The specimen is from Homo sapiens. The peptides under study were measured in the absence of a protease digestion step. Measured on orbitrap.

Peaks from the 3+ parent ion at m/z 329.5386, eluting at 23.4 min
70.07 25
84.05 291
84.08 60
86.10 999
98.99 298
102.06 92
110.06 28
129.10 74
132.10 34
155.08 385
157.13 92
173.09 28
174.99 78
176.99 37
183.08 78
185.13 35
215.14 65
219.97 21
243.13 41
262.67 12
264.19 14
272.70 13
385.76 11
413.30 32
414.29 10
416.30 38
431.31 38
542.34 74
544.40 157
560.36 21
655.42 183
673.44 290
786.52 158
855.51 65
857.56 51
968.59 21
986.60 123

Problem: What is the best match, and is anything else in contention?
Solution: EALEKRKL (secure, 99%)

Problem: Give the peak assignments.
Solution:
ion	m/z
immonium L/I	86.10
immonium E-H2O	84.05
y(5)+	673.44
y(5)-H2O+	655.42
y(6)+	786.52
y(4)+	544.40
p+	986.60
AL-CO internal	157.13
a(1)+	102.06
b(2)-H2O+	183.08
EKRK internal	542.34
LE-CO internal	215.14
b(7)+	855.51
immonium K-NH3	84.08
y(7)+	857.56
LE internal	243.13
y(3)+	416.30
AL internal	185.13
y(1)+	132.10
KRK internal	413.30
a(2)+	173.09
y(4)-NH3++	264.19
y(4)++	272.70

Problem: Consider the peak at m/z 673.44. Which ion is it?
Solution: m/z 673.44: y(5)+, the last 5 residues (EKRKL), charge 1+.

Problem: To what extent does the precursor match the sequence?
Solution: Taking 329.5380 as the calculated m/z, the error equals +2.0 ppm.